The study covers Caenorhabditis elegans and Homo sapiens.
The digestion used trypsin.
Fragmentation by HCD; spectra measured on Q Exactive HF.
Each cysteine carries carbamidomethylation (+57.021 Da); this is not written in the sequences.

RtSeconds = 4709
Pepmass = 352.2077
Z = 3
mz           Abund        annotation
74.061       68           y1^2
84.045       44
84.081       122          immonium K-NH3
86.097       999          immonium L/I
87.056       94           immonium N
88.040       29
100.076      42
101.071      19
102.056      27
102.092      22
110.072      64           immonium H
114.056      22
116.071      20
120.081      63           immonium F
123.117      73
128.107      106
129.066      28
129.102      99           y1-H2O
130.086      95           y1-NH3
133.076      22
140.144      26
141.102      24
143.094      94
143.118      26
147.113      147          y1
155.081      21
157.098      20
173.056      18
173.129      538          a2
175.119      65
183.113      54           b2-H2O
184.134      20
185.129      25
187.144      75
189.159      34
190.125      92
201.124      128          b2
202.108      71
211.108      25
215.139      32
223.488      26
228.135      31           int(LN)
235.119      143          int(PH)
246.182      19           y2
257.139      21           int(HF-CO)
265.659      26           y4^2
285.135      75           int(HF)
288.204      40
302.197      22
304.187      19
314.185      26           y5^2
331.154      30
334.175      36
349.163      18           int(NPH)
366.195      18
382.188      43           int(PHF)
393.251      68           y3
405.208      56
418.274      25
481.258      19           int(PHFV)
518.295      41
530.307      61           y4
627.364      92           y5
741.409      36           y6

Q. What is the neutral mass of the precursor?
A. It comes to 1053.601 Da, via (m/z − 1.00728) × 3.

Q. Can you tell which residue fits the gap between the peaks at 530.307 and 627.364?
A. The residue mass of proline (P) is 97.053, which matches the gap of 97.057.

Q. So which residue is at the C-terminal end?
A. Lysine (K).

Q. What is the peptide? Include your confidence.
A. ISLNPHFVK (prob. 99%)

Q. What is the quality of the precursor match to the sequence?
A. A theoretical m/z of 352.2063 puts the error at +3.9 ppm.